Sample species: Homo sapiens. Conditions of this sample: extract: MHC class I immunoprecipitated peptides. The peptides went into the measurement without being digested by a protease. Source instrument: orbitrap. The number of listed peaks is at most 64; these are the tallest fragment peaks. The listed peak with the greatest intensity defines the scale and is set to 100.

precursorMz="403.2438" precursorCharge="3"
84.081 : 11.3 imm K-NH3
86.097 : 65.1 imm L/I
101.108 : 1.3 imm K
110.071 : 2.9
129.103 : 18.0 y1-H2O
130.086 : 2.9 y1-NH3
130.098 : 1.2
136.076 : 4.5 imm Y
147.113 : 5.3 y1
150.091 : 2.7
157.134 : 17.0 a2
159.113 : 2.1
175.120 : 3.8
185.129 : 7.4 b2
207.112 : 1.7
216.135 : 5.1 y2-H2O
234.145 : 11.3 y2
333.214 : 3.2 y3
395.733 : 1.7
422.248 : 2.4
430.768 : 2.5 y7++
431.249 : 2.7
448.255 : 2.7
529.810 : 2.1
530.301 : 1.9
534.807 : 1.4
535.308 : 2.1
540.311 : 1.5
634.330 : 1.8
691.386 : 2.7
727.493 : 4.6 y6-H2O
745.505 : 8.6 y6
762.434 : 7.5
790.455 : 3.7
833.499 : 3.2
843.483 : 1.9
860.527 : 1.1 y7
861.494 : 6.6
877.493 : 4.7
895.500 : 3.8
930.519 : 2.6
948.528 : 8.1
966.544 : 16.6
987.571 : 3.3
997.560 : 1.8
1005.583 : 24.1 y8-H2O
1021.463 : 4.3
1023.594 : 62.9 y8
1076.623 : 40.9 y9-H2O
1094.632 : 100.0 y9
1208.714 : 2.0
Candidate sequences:
  LAYDRKKVSK (confidence 99%)
Modified residues: none; Calculated mass: 1206.7085 Da; Mass error: +0.9 ppm; Backbone bonds with an ion: 7 of 9; From protein: Stearoyl-CoA desaturase (SCD, O00767); Position in protein: 332-341; Observed mass: 1206.710 Da